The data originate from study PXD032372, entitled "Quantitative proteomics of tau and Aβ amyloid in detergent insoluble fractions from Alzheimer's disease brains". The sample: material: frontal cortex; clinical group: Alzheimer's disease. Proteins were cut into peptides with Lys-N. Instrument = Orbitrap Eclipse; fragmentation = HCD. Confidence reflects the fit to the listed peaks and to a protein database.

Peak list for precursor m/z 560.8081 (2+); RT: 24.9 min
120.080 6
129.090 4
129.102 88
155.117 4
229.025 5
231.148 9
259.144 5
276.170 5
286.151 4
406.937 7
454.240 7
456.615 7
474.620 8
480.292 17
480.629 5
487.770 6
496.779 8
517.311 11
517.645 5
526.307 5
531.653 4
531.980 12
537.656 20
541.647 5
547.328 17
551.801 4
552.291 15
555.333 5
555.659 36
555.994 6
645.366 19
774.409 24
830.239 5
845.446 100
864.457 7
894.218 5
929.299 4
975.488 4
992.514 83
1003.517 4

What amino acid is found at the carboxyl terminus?
Q = glutamine.

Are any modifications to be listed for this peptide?
Nope.

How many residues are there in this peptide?
Number of residues: 9.

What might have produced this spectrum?
KFAEQTLRQ
Conf.: very high
Alternative assignments: none found

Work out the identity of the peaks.
120.080 immonium F, 259.144 b2-NH3, 276.170 b2, 286.151 y2-NH3, 487.770 b8++, 517.311 y4, 551.801 parent-H2O++, 552.291 parent-NH3++, 645.366 y5, 774.409 y6, 845.446 y7, 975.488 y8-NH3, 992.514 y8

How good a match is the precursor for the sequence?
The computed m/z is 560.8091; the error is therefore -1.8 ppm.

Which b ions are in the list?
b2 and b8.

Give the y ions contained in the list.
y4, y5, y6, y7 and y8.

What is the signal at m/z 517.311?
m/z 517.311: y4, the last 4 residues (TLRQ), charge 1+.